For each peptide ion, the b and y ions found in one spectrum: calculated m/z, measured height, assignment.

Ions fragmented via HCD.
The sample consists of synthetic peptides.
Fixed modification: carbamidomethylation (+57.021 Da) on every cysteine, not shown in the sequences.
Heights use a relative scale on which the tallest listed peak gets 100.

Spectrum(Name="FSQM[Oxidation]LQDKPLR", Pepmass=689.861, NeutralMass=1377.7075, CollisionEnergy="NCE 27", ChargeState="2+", peak_list={
    513.351: (100, "y4"),
    385.256: (74, "y3"),
    616.327: (52, "y10(2+)"),
    756.436: (48, "y6"),
    869.520: (39, "y7"),
    572.811: (35, "y9(2+)"),
    866.371: (32, "b7"),
    628.378: (29, "y5"),
    175.119: (23, "y1"),
    510.202: (19, "b4"),
    1016.556: (19, "y8"),
    363.166: (16, "b3"),
    623.286: (16, "b5"),
    508.781: (13, "y8(2+)"),
    235.108: (10, "b2"),
    751.344: (10, "b6"),
    994.466: (6, "b8"),
    1144.614: (6, "y9"),
    1204.603: (3, "b10")
})

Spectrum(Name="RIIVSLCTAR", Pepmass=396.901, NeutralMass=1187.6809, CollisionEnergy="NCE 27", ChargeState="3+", peak_list={
    507.234: (100, "y4"),
    569.377: (58, "b5"),
    383.277: (40, "b3"),
    347.204: (39, "y3"),
    482.345: (31, "b4"),
    620.318: (18, "y5"),
    682.461: (17, "b6"),
    707.350: (17, "y6"),
    175.119: (14, "y1"),
    246.156: (9, "y2"),
    254.121: (8, "y4(2+)"),
    270.192: (6, "b2"),
    310.663: (4, "y5(2+)"),
    285.192: (2, "b5(2+)")
})

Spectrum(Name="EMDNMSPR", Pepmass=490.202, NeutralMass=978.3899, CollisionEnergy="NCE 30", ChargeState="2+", peak_list={
    359.204: (100, "y3"),
    719.314: (97, "y6"),
    490.244: (87, "y4"),
    272.172: (72, "y2"),
    604.287: (46, "y5"),
    175.119: (17, "y1"),
    850.355: (7, "y7"),
    261.090: (5, "b2"),
    425.681: (2, "y7(2+)")
})

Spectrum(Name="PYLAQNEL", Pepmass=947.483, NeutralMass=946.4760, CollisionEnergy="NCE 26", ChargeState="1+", peak_list={
    816.389: (100, "b7"),
    573.303: (86, "b5"),
    374.207: (62, "b3"),
    687.367: (53, "y6"),
    445.245: (49, "b4"),
    261.123: (45, "b2"),
    503.246: (32, "y4"),
    574.283: (26, "y5"),
    375.187: (19, "y3")
})